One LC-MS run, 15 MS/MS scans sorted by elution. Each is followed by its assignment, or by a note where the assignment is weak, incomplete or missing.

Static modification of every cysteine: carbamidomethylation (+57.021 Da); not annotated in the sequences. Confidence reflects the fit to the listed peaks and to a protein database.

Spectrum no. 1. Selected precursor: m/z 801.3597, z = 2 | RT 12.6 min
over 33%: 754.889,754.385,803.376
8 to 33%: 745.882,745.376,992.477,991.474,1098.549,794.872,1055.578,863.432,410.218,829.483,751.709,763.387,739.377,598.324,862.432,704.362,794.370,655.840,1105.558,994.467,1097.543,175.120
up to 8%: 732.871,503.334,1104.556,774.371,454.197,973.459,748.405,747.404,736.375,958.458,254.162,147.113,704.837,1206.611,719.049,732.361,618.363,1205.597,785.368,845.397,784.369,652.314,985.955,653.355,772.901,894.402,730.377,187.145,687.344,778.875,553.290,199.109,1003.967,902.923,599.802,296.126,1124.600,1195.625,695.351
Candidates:
1) T[+79.9663]NTTIEDEDTKVR - 85%
Cleavages seen: 8 of 12
Peptide ends: one end was not made by the enzyme
Residues whose order the peaks leave open: T1-T3, T10-V12
Interpreted peaks:
175.120: y1
503.334: y4
618.363: y5
747.404: y6
862.432: y7
991.474: y8
1104.556: y9
1205.597: y10
730.377: y6-NH3
845.397: y7-NH3
973.459: y8-H2O
992.477: y8 13C
1105.558: y9 13C
1206.611: y10 13C

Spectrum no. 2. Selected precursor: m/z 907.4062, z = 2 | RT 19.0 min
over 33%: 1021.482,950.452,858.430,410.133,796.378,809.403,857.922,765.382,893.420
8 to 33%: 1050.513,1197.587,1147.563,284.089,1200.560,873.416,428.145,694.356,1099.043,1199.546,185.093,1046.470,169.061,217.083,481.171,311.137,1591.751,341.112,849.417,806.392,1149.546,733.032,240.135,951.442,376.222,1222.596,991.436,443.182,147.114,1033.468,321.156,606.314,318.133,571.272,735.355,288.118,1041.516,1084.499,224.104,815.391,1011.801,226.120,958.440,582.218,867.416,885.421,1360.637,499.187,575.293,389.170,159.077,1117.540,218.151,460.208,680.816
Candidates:
1) AAPS[+79.9663]EEKAGSAETESAAK - 99%
Cleavages seen: 11 of 17
Peptide ends: one end was not made by the enzyme
Residues whose order the peaks leave open: A1-P3, S4-E6, T13-E14, S15-A16
Interpreted peaks:
147.114: y1
218.151: y2
376.222: y4
606.314: y6
735.355: y7
806.392: y8
893.420: y9
950.452: y10
1021.482: y11
575.293: y12(2+)
240.135: b3
288.118: internal SAE
318.133: internal TES
389.170: internal SAET

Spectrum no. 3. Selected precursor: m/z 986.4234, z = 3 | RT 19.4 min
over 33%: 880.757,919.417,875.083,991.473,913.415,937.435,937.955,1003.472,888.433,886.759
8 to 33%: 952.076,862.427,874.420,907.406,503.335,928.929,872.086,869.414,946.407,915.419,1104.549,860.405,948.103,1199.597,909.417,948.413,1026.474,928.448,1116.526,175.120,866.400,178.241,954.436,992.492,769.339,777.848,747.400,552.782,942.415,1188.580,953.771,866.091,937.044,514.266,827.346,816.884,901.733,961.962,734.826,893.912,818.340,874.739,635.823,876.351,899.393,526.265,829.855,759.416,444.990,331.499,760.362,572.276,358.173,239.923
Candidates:
1) S[+79.9663]SSSVQLM[+15.9949]ESSESTN[+0.9840]TTIEDEDTKVR - 30%
2) S[+79.9663]SSSVQ[+0.9840]LM[+15.9949]ESSESTNTTIEDEDTKVR - 25%
3) S[+79.9663]SSSVQLM[+15.9949]ESSESTNTTIEDEDTKVR selected as M+1 - 15%
4) SSSS[+79.9663]VQLM[+15.9949]ESSESTNTTIEDEDTKVR selected as M+1 - 10%
Interpreted peaks, assuming the first:
175.120: y1
503.335: y4
747.400: y6
862.427: y7
991.473: y8
1104.549: y9
552.782: y9(2+)
913.415: y16(2+)
1188.580: y10-NH3
948.413: y17-NH3(2+)
953.771: p-H3PO4(3+)

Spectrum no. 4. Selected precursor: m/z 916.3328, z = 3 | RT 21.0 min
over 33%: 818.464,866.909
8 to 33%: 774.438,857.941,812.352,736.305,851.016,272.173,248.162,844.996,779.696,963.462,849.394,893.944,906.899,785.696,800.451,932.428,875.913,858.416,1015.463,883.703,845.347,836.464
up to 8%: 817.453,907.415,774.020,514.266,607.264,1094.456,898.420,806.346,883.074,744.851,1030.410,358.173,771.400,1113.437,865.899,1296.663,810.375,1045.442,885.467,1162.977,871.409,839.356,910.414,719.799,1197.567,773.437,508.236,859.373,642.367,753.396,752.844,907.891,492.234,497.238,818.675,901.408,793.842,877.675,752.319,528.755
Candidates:
1) KNDGVKES[+79.9663]SES[+79.9663]TNT[+79.9663]T[+79.9663]IEDEDTK - 30%
2) KNDGVKESS[+79.9663]ES[+79.9663]TNT[+79.9663]T[+79.9663]IEDEDTK - 25%
3) KNDGVKES[+79.9663]SEST[+79.9663]NT[+79.9663]T[+79.9663]IEDEDTK - 10%
4) KNDGVKESS[+79.9663]EST[+79.9663]NT[+79.9663]T[+79.9663]IEDEDTK - 10%
Interpreted peaks, assuming the first:
248.162: y2
492.234: y4
607.264: y5
736.305: y6
849.394: y7
1030.410: y8
358.173: b3
514.266: b5
642.367: b6
771.400: b7
932.428: y8-H3PO4
1113.437: y9-H3PO4
497.238: b5-NH3
753.396: b7-H2O
528.755: b10-H3PO4(2+)
719.799: b13-H3PO4(2+)

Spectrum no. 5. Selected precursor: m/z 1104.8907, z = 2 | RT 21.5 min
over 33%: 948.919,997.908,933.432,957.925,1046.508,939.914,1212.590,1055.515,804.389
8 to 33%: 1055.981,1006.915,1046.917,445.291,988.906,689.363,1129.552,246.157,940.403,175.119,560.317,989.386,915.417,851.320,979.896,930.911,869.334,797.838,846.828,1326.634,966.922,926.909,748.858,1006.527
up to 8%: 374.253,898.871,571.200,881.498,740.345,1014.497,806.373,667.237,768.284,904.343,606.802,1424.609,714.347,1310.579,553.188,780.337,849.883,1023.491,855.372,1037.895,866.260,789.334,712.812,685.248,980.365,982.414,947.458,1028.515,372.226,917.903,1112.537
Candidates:
1) ESSDS[+79.9663]TNT[+79.9663]T[+79.9663]IEDEDAKAR - 65%
2) ESSDST[+79.9663]NT[+79.9663]T[+79.9663]IEDEDAKAR - 25%
Interpreted peaks, assuming the first:
175.119: y1
246.157: y2
374.253: y3
445.291: y4
560.317: y5
689.363: y6
804.389: y7
933.432: y8
1046.508: y9
915.417: y8-H2O
1129.552: y10-H3PO4
1310.579: y11-H3PO4
1424.609: y12-H3PO4
712.812: y12-H3PO4(2+)
846.828: y14-H3PO4(2+)
904.343: y15-H3PO4(2+)

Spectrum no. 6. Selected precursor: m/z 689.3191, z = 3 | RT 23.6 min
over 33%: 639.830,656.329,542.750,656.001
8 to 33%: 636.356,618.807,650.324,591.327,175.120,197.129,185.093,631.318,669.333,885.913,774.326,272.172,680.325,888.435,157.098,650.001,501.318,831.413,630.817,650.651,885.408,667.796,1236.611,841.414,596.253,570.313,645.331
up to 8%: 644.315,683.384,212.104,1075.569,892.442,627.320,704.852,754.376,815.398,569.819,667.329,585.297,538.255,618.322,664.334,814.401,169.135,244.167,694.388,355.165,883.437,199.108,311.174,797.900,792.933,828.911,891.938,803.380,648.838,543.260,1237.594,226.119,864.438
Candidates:
1) SPTSSVATPSSTIS[+79.9663]T[+79.9663]PTKR selected as M+1 - 75%
Interpreted peaks:
175.120: y1
501.318: y4
667.796: y11(2+)
803.380: y14(2+)
185.093: b2
864.438: y7-H3PO4
1236.611: y11-H3PO4
618.807: y11-H3PO4(2+)
669.333: y12-H3PO4(2+)
704.852: y13-H3PO4(2+)
754.376: y14-H3PO4(2+)
797.900: y15-H3PO4(2+)
841.414: y16-H3PO4(2+)
891.938: y17-H3PO4(2+)
355.165: b4-H2O
157.098: a2
656.329: p-H3PO4(3+)
892.442: y17-H3PO4(2+) 13C

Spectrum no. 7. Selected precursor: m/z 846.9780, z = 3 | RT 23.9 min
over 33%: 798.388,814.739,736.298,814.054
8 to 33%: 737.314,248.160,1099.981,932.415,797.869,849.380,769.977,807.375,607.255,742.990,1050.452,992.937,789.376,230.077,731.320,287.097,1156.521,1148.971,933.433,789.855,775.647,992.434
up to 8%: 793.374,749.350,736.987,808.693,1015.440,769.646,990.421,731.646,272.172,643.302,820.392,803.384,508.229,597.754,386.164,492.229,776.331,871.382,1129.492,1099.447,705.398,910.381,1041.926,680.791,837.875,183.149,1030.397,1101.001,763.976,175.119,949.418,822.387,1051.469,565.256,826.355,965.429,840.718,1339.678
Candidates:
1) NDGVKESS[+79.9663]EST[+79.9663]NTT[+79.9663]IEDEDTK - 15%
2) NDGVKES[+79.9663]SEST[+79.9663]NTT[+79.9663]IEDEDTK - 15%
3) NDGVKESS[+79.9663]ES[+79.9663]TNTT[+79.9663]IEDEDTK - 10%
4) NDGVKESSES[+79.9663]T[+79.9663]NTT[+79.9663]IEDEDTK - 10%
Interpreted peaks, assuming the first:
248.160: y2
492.229: y4
607.255: y5
736.298: y6
849.380: y7
1030.397: y8
230.077: b2
287.097: b3
386.164: b4
643.302: b6
932.415: y8-H3PO4
1015.440: b10-H3PO4

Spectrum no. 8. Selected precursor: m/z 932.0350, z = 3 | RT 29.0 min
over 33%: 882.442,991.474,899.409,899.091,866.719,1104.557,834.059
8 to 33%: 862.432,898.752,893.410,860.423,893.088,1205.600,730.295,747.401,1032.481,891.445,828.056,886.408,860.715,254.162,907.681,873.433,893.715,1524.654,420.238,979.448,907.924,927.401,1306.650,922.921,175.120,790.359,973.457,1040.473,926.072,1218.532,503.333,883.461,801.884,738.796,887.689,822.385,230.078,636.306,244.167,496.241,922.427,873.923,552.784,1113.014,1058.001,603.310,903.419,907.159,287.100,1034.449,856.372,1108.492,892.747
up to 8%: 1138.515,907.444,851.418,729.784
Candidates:
1) NDGVKES[+79.9663]S[+79.9663]ES[+79.9663]TNTTIEDEDTKVR - 50%
2) NDGVKES[+79.9663]S[+79.9663]EST[+79.9663]NTTIEDEDTKVR - 15%
3) NDGVKES[+79.9663]SES[+79.9663]T[+79.9663]NTTIEDEDTKVR - 10%
4) NDGVKESS[+79.9663]ES[+79.9663]T[+79.9663]NTTIEDEDTKVR - 5%
Interpreted peaks, assuming the first:
175.120: y1
503.333: y4
747.401: y6
862.432: y7
991.474: y8
496.241: y8(2+)
1104.557: y9
552.784: y9(2+)
1205.600: y10
603.310: y10(2+)
1306.650: y11
230.078: b2
287.100: b3
973.457: y8-H2O

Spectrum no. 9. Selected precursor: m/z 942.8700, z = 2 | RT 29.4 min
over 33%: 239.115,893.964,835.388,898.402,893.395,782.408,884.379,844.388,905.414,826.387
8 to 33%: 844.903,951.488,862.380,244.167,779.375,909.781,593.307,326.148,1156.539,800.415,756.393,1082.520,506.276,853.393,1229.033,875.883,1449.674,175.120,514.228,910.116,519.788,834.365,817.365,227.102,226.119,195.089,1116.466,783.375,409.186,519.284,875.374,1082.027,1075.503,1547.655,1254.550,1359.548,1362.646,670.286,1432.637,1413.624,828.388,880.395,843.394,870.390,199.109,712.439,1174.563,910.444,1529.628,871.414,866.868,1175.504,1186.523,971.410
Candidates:
1) THSTSSS[+79.9663]IGS[+79.9663]GESPFSR selected as M+1 - 60%
2) THSTSS[+79.9663]SIGS[+79.9663]GESPFSR selected as M+1 - 30%
Interpreted peaks, assuming the first:
175.120: y1
506.276: y4
593.307: y5
779.375: y7
239.115: b2
326.148: b3
514.228: b5
905.414: y9-H3PO4
1547.655: y15-H3PO4
409.186: b4-H2O
670.286: b7-H3PO4
783.375: b8-H3PO4

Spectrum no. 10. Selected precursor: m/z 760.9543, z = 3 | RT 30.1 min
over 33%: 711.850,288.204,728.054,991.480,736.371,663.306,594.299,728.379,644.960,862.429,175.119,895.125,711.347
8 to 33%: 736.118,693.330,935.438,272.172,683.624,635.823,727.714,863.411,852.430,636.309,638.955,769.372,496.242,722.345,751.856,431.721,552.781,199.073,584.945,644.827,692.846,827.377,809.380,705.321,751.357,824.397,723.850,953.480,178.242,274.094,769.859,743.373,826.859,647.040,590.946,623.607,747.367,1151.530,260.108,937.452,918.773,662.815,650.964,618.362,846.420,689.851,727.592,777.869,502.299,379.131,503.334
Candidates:
1) ES[+79.9663]SES[+79.9663]TNTT[+79.9663]IEDEDTKVR - 15%
2) ESS[+79.9663]ES[+79.9663]TNTT[+79.9663]IEDEDTKVR - 15%
3) ES[+79.9663]S[+79.9663]ESTNTT[+79.9663]IEDEDTKVR - 10%
4) ESSES[+79.9663]T[+79.9663]NTT[+79.9663]IEDEDTKVR - 10%
Interpreted peaks, assuming the first:
175.119: y1
503.334: y4
618.362: y5
862.429: y7
431.721: y7(2+)
991.480: y8
496.242: y8(2+)
552.781: y9(2+)
594.299: y10-H3PO4(2+)
644.827: y11-H3PO4(2+)
199.073: b2-H3PO4

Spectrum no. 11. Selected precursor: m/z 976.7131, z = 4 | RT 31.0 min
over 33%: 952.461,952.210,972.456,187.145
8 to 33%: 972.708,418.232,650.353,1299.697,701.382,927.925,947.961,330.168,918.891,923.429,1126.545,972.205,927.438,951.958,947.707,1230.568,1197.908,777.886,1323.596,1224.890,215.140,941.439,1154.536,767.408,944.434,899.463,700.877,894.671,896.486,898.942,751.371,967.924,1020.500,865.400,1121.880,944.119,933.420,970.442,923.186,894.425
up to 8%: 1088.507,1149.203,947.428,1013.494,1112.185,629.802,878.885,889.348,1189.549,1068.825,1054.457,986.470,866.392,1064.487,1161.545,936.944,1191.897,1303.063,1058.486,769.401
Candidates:
1) TIDLGAAAHYT[+79.9663]GDKASPDQN[+0.9840]ASTHTPQSSAKPSVPSSK - 75%
2) TIDLGAAAHYT[+79.9663]GDKASPDQ[+0.9840]NASTHTPQSSAKPSVPSSK - 10%
Interpreted peaks, assuming the first:
418.232: y4
701.382: y7
1299.697: y13
650.353: y13(2+)
700.877: y14(2+)
769.401: y15(2+)
1020.500: y20(2+)
1126.545: y22(2+)
751.371: y22(3+)
1064.487: y30(3+)
1154.536: y34(3+)
894.425: y35(4+)
1230.568: y36(3+)
215.140: b2
330.168: b3
1013.494: b10
1054.457: b20(2+)
1303.063: b25(2+)
1161.545: y23-NH3(2+)
777.886: b16-H3PO4(2+)
866.392: b17-H2O(2+)
947.961: b19-H3PO4(2+)
187.145: a2
952.210: p-H3PO4(4+)
972.205: p-H2O(4+)
972.456: p-NH3(4+)
894.671: y35(4+) 13C
952.461: p-H3PO4(4+) 13C
972.708: p-NH3(4+) 13C

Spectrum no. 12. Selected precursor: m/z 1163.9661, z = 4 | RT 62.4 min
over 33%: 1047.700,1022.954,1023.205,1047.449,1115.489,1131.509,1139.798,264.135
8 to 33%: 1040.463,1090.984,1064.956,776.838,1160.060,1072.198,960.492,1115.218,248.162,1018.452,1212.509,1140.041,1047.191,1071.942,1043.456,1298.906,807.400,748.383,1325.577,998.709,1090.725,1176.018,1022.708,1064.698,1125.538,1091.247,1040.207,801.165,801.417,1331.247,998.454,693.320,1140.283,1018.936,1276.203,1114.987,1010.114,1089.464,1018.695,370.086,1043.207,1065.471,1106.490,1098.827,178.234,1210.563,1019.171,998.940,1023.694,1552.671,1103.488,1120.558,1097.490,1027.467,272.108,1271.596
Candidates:
1) MAS[+79.9663]PPPS[+79.9663]GPPSAAHT[+79.9663]PFHQS[+79.9663]PVEEKSEPQDFQEDSWGDTK - 20%
2) MAS[+79.9663]PPPSGPPS[+79.9663]AAHT[+79.9663]PFHQS[+79.9663]PVEEKSEPQDFQEDSWGDTK - 15%
3) MAS[+79.9663]PPPS[+79.9663]GPPS[+79.9663]AAHTPFHQS[+79.9663]PVEEKSEPQDFQEDSWGDTK - 10%
Interpreted peaks, assuming the first:
248.162: y2
693.320: y6
1212.509: y10
1552.671: y13
776.838: y13(2+)
1176.018: y20(2+)
370.086: b3
1047.449: y9-H2O
272.108: b3-H3PO4

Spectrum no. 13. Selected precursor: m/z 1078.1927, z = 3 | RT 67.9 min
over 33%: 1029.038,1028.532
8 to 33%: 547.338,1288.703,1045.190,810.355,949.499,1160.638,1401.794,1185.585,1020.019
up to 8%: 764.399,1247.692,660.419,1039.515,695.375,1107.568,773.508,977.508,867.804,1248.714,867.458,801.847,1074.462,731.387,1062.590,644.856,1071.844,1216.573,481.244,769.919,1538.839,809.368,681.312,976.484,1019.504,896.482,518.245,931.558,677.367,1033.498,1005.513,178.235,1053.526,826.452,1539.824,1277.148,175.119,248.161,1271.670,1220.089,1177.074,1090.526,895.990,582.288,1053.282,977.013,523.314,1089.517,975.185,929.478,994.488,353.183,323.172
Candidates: unassigned

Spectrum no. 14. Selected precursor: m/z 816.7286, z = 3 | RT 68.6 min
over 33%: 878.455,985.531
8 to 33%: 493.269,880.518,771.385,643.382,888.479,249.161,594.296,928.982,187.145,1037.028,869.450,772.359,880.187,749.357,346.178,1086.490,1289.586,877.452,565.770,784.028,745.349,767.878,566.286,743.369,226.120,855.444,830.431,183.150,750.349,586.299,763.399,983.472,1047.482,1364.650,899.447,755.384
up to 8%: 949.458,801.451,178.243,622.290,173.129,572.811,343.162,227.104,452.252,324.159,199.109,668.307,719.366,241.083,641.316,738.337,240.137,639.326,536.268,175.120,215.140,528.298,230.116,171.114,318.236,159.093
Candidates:
1) YLS[+79.9663]FTPPEKDGFPSGTPALNTK selected as M+1 - 90%
Cleavages seen: 6 of 21
Residues whose order the peaks leave open: Y1-F4, P6-F12, G15-T16, P17-K22
Interpreted peaks:
643.382: y6
801.451: y8
888.479: y9
985.531: y10
493.269: y10(2+)
878.455: y17(2+)
928.982: y18(2+)
586.299: y12-H2O(2+)
869.450: y17-H2O(2+)
1037.028: y20-H3PO4(2+)
346.178: b3-H3PO4
594.296: b5-H3PO4
1364.650: b12-H3PO4
249.161: a2
171.114: internal TP-CO
199.109: internal TP
227.104: internal PE
324.159: internal PPE
343.162: internal PSGT
452.252: internal PPEK

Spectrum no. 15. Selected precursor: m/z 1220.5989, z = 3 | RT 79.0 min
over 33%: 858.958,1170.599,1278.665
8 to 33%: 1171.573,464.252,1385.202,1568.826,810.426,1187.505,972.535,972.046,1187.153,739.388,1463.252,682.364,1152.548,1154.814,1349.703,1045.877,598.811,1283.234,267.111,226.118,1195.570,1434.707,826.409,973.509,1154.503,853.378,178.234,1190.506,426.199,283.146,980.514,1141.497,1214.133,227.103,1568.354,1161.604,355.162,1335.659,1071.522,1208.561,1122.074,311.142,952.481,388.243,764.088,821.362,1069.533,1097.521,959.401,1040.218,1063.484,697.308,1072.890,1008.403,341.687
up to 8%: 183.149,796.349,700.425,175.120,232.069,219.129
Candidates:
1) S[+79.9663]LDGAPIGVVDQSPPGEGSVPGPGVISYTTIQDGRR selected as M+1 - 90%
Cleavages seen: 13 of 35
Residues whose order the peaks leave open: S1-I7, D11-Q12, P15-E17, G18-V20, G22-I26, S27-D33, G34-R35
Interpreted peaks:
175.120: y1
388.243: y3
598.811: y10(2+)
810.426: y15(2+)
858.958: y16(2+)
980.514: y19(2+)
1122.074: y22(2+)
1170.599: y23(2+)
1214.133: y24(2+)
1335.659: y26(2+)
1385.202: y27(2+)
1434.707: y28(2+)
1463.252: y29(2+)
1161.604: y23-H2O(2+)
355.162: b4-H3PO4
426.199: b5-H3PO4
226.118: internal GAP

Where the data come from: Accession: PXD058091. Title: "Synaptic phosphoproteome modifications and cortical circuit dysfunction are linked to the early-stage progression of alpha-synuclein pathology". Origin (species): Mus musculus. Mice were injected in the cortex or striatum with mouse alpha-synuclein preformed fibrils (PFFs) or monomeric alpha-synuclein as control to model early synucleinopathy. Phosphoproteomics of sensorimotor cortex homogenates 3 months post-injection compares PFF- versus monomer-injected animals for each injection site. Experimental condition: strain: C57; material: sensorimotor cortex homogenate; treatment: alpha-synuclein preformed fibrils; time: 3 months post-injection; extract: phosphopeptide enrichment (PolyMAC). Proteins were proteolysed with trypsin. These are HCD spectra acquired on Orbitrap Fusion Lumos.